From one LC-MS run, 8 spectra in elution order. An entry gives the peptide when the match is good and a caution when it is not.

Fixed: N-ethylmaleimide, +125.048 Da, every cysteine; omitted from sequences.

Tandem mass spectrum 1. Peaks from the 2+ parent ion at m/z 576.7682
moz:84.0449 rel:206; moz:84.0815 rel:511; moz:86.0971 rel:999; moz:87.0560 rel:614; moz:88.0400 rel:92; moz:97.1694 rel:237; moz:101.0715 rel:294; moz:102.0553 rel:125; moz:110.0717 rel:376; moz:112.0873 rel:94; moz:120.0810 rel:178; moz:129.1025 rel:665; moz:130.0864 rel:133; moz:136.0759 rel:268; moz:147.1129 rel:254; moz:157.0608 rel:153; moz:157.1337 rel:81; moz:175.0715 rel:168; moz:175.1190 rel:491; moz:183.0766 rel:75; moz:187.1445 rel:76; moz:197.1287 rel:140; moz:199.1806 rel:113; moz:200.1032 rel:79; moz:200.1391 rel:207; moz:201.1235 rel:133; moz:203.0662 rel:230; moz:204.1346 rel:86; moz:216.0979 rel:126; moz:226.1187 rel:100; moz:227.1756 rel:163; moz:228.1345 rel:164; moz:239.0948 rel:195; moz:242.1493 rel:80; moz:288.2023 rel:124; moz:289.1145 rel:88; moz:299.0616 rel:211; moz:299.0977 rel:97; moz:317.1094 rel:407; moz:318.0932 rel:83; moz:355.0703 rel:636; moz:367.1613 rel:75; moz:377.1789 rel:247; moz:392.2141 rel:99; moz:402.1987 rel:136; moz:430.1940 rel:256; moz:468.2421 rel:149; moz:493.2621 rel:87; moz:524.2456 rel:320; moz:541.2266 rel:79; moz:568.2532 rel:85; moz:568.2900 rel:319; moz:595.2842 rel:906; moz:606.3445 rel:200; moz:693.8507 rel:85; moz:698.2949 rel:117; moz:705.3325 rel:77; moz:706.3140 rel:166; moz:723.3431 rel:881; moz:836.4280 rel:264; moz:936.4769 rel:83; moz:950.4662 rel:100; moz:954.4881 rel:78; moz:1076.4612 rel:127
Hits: {"SN(+0.98)NLQAFSDR": "secure, 99%"}
Cleavages seen: 7 of 9
Observed mass: 1151.522 Da
Peak identities: 84.04 imm. Q-NH3, 86.10 imm. L/I, 87.06 imm. N, 88.04 imm. D, 101.07 imm. Q, 112.09 imm. R-NH3, 120.08 imm. F, 175.07 a2, 175.12 y1, 200.10 int(QA), 200.14 int(NL-CO), 203.07 b2, 228.13 int(NL), 242.15 int(LQ), 289.11 a3, 299.10 b3-H2O, 317.11 b3, 377.18 y3, 402.20 a4, 430.19 b4, 524.25 y4, 541.23 b5-NH3, 568.25 parent-NH3²⁺, 595.28 y5, 705.33 y6-H2O, 706.31 y6-NH3, 723.34 y6, 836.43 y7, 950.47 y8

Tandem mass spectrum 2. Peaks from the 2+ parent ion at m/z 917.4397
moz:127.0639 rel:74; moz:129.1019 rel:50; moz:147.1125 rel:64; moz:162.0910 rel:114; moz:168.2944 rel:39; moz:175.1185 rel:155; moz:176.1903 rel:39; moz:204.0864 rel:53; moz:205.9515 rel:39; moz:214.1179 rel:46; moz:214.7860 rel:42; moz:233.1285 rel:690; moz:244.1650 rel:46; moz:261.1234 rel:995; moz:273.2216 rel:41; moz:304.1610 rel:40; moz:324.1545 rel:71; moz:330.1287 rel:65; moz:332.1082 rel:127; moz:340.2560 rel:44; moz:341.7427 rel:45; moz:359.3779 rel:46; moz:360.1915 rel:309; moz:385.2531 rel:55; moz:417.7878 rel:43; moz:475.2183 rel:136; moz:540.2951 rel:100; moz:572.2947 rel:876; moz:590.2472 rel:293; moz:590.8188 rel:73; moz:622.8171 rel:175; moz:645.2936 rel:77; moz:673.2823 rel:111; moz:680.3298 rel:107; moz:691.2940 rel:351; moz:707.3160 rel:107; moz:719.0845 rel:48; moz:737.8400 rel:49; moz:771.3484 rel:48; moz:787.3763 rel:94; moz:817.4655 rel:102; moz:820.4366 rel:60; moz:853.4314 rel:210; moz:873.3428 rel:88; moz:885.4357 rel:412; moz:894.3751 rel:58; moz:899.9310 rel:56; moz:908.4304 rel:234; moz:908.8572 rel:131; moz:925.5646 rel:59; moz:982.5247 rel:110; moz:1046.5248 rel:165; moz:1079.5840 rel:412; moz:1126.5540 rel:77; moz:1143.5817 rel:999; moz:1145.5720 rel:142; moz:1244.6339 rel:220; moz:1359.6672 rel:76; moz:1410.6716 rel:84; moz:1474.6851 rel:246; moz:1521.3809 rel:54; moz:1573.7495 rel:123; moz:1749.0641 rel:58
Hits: {"(+26.02)-AYVDDTPPEQM(+15.99)KLER": "probable, 85%", "none of these": "outside chance, 15%"}
Cleavages seen: 9 of 14
Observed mass: 1832.865 Da
Peak identities: 175.12 y1, 233.13 a2, 261.12 b2, 304.16 y2, 324.15 int(PPE), 330.13 int(VDD), 332.11 int(DDT), 360.19 b3, 475.22 b4, 540.30 y9-CH4SO²⁺, 572.29 y9²⁺, 590.25 b5, 590.82 y10-CH4SO²⁺, 622.82 y10²⁺, 673.28 b6-H2O, 680.33 y11²⁺, 691.29 b6, 737.84 y12²⁺, 787.38 y13²⁺, 820.44 y6, 885.44 parent-CH4SO²⁺, 908.43 parent-H2O²⁺, 982.52 y8-CH4SO, 1046.52 y8, 1079.58 y9-CH4SO, 1126.55 y9-NH3, 1143.58 y9, 1244.63 y10, 1359.67 y11, 1474.69 y12, 1573.75 y13

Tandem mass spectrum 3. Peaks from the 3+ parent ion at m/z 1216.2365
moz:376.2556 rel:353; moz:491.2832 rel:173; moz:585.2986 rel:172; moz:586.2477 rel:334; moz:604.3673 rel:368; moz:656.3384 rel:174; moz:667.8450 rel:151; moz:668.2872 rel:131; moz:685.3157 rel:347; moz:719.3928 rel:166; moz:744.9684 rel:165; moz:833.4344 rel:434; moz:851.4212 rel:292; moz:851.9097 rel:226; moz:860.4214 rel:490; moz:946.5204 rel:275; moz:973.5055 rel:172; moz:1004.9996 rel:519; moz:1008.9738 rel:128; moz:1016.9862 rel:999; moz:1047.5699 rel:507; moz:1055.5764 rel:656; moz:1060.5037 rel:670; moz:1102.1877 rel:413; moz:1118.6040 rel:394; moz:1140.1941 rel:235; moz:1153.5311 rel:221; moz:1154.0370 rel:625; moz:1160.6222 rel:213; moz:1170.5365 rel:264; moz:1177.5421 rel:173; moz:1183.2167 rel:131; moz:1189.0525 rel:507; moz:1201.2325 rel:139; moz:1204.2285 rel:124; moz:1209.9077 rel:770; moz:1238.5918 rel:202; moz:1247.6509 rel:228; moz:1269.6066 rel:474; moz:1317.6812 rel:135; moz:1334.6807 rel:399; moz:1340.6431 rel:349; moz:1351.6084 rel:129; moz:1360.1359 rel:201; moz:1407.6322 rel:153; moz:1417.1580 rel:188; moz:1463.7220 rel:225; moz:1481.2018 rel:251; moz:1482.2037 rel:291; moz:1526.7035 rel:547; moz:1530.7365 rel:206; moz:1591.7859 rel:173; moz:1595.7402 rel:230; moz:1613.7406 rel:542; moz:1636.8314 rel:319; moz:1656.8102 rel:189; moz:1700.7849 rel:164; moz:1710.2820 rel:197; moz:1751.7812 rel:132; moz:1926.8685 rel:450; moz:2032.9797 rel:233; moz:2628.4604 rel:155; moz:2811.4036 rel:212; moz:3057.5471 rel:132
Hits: {"VQDNEVKNNEVAGESPTDQQESEATLNDLDKTK isolated at M+1": "secure, 99%"}
Cleavages seen: 23 of 32
Observed mass: 3645.688 Da (M+1 peak)
Peak identities: 376.26 y3, 491.28 y4, 586.25 b5, 604.37 y5, 667.85 y12²⁺, 668.29 b6-NH3, 685.32 b6, 719.39 y6, 833.43 y7, 851.42 y15-H2O²⁺, 851.91 y15-NH3²⁺, 860.42 y15²⁺, 946.52 y8, 1016.99 y18²⁺, 1047.57 y9, 1060.50 y19²⁺, 1118.60 y10, 1140.19 y31³⁺, 1153.53 y21²⁺, 1154.04 y21²⁺ isotope, 1170.54 b10, 1189.05 y22²⁺, 1209.91 parent-H2O³⁺, 1238.59 y23²⁺, 1247.65 y11, 1269.61 b11, 1334.68 y12, 1340.64 b12, 1351.61 y25-NH3²⁺, 1360.14 y25²⁺, 1417.16 y26²⁺, 1463.72 y13, 1481.20 y27²⁺, 1526.70 b14, 1530.74 y28²⁺, 1591.79 y14, 1595.74 b15-H2O, 1613.74 b15, 1700.78 y31-H2O²⁺, 1926.87 b18, 2032.98 y18

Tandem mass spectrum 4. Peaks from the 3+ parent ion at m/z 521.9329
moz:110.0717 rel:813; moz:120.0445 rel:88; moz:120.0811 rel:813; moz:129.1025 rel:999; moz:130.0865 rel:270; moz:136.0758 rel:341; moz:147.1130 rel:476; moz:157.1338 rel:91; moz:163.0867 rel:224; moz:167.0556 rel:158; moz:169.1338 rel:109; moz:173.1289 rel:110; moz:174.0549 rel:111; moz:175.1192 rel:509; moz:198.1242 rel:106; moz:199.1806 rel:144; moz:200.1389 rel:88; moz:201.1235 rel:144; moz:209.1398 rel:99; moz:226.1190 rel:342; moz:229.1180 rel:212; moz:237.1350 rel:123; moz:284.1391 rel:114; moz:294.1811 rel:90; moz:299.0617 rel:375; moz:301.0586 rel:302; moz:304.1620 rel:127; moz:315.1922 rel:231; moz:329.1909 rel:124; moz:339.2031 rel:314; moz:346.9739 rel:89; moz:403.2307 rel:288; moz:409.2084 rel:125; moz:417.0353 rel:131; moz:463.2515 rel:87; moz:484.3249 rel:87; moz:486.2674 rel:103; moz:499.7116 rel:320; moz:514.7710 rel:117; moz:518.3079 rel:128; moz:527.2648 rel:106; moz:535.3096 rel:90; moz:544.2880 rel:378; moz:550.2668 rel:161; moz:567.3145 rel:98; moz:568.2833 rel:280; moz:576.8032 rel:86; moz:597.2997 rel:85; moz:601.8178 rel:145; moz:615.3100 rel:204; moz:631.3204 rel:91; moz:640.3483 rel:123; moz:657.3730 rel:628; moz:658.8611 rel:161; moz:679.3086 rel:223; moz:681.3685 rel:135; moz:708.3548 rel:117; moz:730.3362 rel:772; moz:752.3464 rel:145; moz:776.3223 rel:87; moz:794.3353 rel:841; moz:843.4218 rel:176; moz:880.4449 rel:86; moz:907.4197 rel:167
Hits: {"KW(+3.99)PQLIDEM(+15.99)VER": "probable, 85%", "none of these": "outside chance, 15%"}
Cleavages seen: 8 of 11
Observed mass: 1562.777 Da
Peak identities: 175.12 y1, 304.16 y2, 329.19 b5²⁺, 339.20 int(PQL), 403.23 y3, 486.27 y4-CH4SO, 527.26 b4-NH3, 544.29 b4, 550.27 y4, 567.31 int(PQLID), 615.31 y5-CH4SO, 640.35 b5-NH3, 657.37 b5, 679.31 y5, 730.34 y6-CH4SO, 776.32 y6-H2O, 794.34 y6, 843.42 y7-CH4SO, 907.42 y7

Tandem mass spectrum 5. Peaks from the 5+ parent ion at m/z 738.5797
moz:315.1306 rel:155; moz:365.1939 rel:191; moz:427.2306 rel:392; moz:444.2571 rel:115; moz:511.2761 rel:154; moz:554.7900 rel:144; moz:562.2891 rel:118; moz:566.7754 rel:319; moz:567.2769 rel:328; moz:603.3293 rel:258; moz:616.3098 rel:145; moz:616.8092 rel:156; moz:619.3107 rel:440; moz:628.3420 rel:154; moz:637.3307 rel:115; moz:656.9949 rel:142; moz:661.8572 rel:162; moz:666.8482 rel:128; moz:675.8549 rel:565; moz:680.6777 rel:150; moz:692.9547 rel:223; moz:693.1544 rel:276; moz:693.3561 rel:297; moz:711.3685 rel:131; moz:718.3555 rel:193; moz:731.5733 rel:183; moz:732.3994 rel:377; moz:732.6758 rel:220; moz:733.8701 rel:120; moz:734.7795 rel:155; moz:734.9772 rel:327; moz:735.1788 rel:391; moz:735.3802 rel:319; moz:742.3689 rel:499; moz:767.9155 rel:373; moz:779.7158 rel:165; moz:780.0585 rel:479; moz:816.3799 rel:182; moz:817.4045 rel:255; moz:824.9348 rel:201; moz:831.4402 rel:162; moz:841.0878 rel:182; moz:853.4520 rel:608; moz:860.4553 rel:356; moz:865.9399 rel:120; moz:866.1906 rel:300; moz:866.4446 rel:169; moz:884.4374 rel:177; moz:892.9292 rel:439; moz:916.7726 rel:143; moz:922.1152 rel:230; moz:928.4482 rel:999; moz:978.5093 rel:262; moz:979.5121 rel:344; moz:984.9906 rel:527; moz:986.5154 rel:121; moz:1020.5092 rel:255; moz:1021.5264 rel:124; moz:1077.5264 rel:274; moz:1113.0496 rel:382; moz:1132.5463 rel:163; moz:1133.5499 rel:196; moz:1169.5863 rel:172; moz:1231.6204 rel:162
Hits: {"VQHLTDKQASEILANALASQERNDTTPQHSLSGK isolated at M+1": "probable, 90%"}
Cleavages seen: 14 of 33
Observed mass: 3687.862 Da (M+1 peak)
Peak identities: 365.19 b3, 427.23 y8²⁺, 511.28 b9²⁺, 554.79 b10²⁺, 619.31 b11²⁺, 628.34 y6, 656.99 y18³⁺, 666.85 b12-H2O²⁺, 675.85 b12²⁺, 680.68 y19³⁺, 692.95 y32⁵⁺, 693.15 y32⁵⁺ isotope, 693.36 y32⁵⁺ 2nd isotope, 732.40 b13²⁺, 734.78 parent-H2O⁵⁺, 734.98 parent-NH3⁵⁺, 735.18 parent-NH3⁵⁺ isotope, 735.38 parent-NH3⁵⁺ 2nd isotope, 742.37 y21³⁺, 767.92 b14²⁺, 780.06 y22³⁺, 824.93 b15²⁺, 853.45 y8, 860.46 b16²⁺, 892.93 y16²⁺, 928.45 y17²⁺, 984.99 y18²⁺, 1020.51 y19²⁺, 1077.53 y20²⁺, 1113.05 y21²⁺, 1169.59 y22²⁺

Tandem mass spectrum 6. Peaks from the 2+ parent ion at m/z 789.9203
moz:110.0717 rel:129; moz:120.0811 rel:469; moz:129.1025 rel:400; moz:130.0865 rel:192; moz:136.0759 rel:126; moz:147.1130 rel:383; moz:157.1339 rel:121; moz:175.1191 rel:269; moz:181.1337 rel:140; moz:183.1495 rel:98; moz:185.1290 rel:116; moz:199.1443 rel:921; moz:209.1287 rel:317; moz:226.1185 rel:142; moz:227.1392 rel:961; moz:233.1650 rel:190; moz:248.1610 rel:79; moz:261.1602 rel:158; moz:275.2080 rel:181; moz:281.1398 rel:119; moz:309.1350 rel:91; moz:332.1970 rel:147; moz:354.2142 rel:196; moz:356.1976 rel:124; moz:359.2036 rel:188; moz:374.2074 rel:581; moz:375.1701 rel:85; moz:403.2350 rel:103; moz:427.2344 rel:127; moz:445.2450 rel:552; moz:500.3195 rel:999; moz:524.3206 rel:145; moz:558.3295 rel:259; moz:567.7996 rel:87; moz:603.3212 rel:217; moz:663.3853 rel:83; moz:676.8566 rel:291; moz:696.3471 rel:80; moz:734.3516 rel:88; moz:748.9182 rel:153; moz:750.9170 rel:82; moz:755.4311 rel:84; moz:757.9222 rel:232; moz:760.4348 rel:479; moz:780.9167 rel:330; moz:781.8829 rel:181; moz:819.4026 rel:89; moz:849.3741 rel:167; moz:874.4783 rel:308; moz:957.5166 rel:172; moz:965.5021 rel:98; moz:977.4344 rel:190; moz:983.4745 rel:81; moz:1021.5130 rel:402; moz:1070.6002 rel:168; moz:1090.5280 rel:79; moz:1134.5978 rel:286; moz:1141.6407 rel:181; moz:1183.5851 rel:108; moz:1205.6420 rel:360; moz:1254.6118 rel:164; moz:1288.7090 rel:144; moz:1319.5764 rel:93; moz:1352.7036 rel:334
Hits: {"(+42.01)-ALFALM(+15.99)NPYPQKK": "probable, 85%", "none of these": "outside chance, 15%"}
Cleavages seen: 10 of 12
Observed mass: 1577.826 Da
Peak identities: 120.08 imm. F, 129.10 y1-H2O, 130.09 y1-NH3, 136.08 imm. Y, 147.11 y1, 157.13 int(AL-CO), 185.13 int(AL), 199.14 a2, 209.13 b2-H2O, 226.12 int(PQ), 227.14 b2, 233.17 int(LF-CO), 261.16 int(LF), 275.21 y2, 332.20 int(LFA), 354.21 int(PQK), 356.20 b3-H2O, 374.21 b3, 375.17 int(LM(+15.99)N), 427.23 b4-H2O, 445.25 b4, 500.32 y4, 558.33 b5, 567.80 y9²⁺, 603.32 y10²⁺, 663.39 y5, 676.86 y11²⁺, 757.92 parent-CH4SO²⁺, 760.43 y6, 780.92 parent-H2O²⁺, 819.40 b7, 874.48 y7, 957.52 y8-CH4SO, 1021.51 y8, 1070.60 y9-CH4SO, 1134.60 y9, 1141.64 y10-CH4SO, 1205.64 y10, 1288.71 y11-CH4SO, 1352.70 y11

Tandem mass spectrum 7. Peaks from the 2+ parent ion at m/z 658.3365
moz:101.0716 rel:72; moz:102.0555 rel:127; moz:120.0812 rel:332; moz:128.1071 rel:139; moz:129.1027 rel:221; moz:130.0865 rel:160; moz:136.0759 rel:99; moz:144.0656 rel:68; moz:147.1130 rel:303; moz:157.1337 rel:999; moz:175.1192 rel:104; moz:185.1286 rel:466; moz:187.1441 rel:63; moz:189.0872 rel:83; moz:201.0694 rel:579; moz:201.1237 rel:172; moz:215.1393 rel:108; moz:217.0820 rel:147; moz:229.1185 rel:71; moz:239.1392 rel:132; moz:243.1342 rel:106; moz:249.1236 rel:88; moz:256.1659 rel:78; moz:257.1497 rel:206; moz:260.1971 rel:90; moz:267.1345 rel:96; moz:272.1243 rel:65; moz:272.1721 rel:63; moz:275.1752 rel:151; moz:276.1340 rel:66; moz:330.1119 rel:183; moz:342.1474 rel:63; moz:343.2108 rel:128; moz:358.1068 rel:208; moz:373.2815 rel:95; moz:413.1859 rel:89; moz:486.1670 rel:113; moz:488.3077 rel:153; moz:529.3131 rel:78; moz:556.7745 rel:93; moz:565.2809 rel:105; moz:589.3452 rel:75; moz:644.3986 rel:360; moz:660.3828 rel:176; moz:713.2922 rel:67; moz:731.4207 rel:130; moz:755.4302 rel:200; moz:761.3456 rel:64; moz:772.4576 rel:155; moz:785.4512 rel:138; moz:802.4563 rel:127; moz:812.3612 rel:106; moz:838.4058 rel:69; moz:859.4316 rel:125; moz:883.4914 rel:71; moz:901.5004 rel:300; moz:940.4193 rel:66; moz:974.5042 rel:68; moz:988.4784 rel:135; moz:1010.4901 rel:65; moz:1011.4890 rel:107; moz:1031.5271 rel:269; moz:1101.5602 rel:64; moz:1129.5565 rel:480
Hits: {"(+42.01)-ELGGDAAAFVAPR": "favoured, 80%", "none of these": "outside chance, 20%"}
Observed mass: 1314.658 Da
Peak identities: 102.06 imm. E, 120.08 imm. F, 144.07 a1, 175.12 y1, 257.15 a2, 267.13 b2-H2O, 272.17 y2, 343.21 y3, 589.35 y5, 660.38 y6, 731.42 y7, 802.46 y8, 974.50 y10, 1031.53 y11

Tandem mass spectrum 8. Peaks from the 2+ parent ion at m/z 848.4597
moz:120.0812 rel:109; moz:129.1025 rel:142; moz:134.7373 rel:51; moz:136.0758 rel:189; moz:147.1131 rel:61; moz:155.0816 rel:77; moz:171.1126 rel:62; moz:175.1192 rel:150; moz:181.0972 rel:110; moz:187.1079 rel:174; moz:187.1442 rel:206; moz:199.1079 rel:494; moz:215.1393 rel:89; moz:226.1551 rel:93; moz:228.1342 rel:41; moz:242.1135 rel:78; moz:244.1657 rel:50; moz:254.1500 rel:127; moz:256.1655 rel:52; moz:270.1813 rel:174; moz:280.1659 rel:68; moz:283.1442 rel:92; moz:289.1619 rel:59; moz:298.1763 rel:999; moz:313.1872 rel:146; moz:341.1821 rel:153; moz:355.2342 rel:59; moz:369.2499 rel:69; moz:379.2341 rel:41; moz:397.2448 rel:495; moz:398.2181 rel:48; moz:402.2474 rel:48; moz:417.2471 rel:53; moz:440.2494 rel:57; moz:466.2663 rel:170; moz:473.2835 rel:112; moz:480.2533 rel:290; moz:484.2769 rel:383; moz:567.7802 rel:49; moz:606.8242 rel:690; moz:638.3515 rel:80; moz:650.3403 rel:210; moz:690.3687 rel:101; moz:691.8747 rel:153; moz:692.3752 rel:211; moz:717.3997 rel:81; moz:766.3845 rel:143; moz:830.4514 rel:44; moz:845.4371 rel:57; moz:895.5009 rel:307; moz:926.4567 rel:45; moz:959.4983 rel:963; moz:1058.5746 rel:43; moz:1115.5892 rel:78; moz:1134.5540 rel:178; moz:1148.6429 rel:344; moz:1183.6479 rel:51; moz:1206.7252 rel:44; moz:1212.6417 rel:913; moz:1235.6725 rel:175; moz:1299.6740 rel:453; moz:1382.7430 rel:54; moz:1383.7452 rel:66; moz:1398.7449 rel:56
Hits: {"(+42.01)-VGVVSPGVPM(+15.99)EIALNR": "probable, 85%", "none of these": "outside chance, 15%"}
Cleavages seen: 11 of 15
Observed mass: 1694.905 Da
Peak identities: 155.08 int(PG), 171.11 a2, 175.12 y1, 181.10 b2-H2O, 187.11 int(VS), 199.11 b2, 228.13 int(LN), 242.11 int(SPG), 254.15 int(PGV), 256.17 int(GVV), 270.18 a3, 280.17 b3-H2O, 289.16 y2, 298.18 b3, 341.18 int(VSPG), 369.25 a4, 379.23 b4-H2O, 397.24 b4, 402.25 y3, 466.27 b5-H2O, 473.28 y4, 480.25 y8²⁺, 484.28 b5, 606.82 y11²⁺, 638.35 b7, 650.34 y12²⁺, 895.50 y8-CH4SO, 959.50 y8, 1058.57 y9, 1115.59 y10, 1148.64 y11-CH4SO, 1212.64 y11, 1235.67 y12-CH4SO, 1299.67 y12, 1398.74 y13

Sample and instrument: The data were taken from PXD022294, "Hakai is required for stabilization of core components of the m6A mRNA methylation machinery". The specimen is from Drosophila melanogaster. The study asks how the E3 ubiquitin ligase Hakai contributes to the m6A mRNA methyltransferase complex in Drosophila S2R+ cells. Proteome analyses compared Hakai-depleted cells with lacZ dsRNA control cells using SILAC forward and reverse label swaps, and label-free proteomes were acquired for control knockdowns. Sample conditions: strain: S2R+; material: cells; genotype: control knockdown (lacZ dsRNA). The digestion used trypsin. Setup: Q Exactive Plus, HCD.